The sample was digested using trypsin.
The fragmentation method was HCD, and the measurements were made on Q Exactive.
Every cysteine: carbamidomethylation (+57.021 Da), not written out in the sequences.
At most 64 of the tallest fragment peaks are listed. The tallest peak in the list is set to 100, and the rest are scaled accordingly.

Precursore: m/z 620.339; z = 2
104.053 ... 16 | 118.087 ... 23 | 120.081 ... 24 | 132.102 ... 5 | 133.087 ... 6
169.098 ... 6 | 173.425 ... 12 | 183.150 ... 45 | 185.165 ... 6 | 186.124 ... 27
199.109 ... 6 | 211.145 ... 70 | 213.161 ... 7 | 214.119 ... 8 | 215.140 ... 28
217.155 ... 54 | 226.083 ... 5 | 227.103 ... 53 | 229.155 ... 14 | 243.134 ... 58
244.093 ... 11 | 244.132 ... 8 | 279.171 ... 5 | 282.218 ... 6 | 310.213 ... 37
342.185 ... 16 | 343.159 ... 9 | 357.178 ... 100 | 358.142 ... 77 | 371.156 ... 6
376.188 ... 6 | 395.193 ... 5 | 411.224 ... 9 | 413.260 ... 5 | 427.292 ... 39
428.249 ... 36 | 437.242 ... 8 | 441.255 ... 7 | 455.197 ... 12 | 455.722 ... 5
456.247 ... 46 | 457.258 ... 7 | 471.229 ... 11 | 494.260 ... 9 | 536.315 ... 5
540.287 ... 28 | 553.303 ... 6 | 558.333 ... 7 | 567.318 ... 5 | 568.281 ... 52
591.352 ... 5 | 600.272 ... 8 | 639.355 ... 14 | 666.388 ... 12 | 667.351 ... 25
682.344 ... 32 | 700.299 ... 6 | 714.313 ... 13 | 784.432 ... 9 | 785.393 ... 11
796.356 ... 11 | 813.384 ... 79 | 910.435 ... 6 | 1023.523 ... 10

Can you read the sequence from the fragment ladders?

For precursor m/z 620.339 and charge 2+: neutral mass 1238.663 Da.

y-ion series, C-terminus onward, starting at 19.018 (water plus a proton):
y1 118.087: +99.069 = V
y2 217.155: +99.068 = V
y4 427.292: +210.137 = a gap that may be L/I + P (this step gives no order)
y5 558.333: +131.041 = M
y7 784.432: +226.099 = a gap that may be E + P (this step gives no order)
From the final y ion to the whole peptide (MH+): 455.24 = a gap, left open

b ions in order from the N-terminus, measured from a proton (1.007):
b2 243.134: +242.127 = a gap that may be E + L/I, or K + N (this step gives no order)
b3 357.178: +114.044 = N
b4 456.247: +99.069 = V
b5 553.303: +97.056 = P
b6 682.344: +129.041 = E
b7 813.384: +131.040 = M
b8 910.435: +97.051 = P
b9 1023.523: +113.088 = L/I
MH+ - H2O - last b ion: 198.14 = perhaps V + V

Result: <242.127>NVPEMPLVV, incomplete where a mass is shown. Read L as L or I.

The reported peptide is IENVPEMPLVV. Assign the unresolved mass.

Gap 242.127 -> IE (242.127)
The whole peptide comes to 1238.658 Da, against 1238.663 measured.

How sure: high
Marked peaks: 357.178 = b3; 813.384 = b7; 358.142 = internal-PEM; 211.145 = internal-PL; 243.134 = b2; 217.155 = y2; 227.103 = internal-PE; 568.281 = internal-PEMPL; 456.247 = b4; 183.150 = internal-PL-CO; 427.292 = y4; 310.213 = internal-PLV; 428.249 = a4; 682.344 = b6; 215.140 = a2; 186.124 = internal-NV-CO; 667.351 = internal-PEMPLV; 118.087 = y1; 104.053 = imm(M); 342.185 = internal-MPL; 455.197 = internal-PEMP; 796.356 = b7-NH3; 244.093 = internal-EN; 785.393 = a7; 471.229 = internal-EMPL; 1023.523 = b9; 784.432 = y7; 214.119 = internal-NV; 558.333 = y5; 441.255 = internal-MPLV; 213.161 = internal-LV; 910.435 = b8; 553.303 = b5; 199.109 = internal-PE-CO; 185.165 = internal-LV-CO; 226.083 = internal-EN-H2O